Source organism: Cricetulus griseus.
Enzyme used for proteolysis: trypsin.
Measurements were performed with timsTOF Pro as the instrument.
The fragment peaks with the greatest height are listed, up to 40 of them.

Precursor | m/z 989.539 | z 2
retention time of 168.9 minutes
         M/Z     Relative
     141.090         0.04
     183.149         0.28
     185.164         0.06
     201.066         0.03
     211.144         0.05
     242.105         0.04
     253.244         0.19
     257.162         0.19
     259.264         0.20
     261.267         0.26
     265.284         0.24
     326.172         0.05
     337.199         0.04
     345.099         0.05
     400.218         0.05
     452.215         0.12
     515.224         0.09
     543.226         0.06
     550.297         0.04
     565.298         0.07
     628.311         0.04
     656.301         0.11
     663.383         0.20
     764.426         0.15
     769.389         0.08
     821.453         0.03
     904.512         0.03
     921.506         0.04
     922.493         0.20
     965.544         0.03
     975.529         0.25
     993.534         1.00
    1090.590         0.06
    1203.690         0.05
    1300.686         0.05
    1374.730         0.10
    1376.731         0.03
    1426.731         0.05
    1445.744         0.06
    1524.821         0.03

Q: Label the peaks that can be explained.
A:
183.149	int PL-CO
211.144	int PL
326.172	int PLD
543.226	int PLDGC(+57.02)
550.297	b2
663.383	b3
764.426	b4
821.453	b5
922.493	b6
965.544	a7
975.529	b7-H2O
993.534	b7
1090.590	b8
1300.686	b10-H2O

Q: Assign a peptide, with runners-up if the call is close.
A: (+304.21)-NMITGTAPLDGC(+57.02)ILVV
Probability: 99%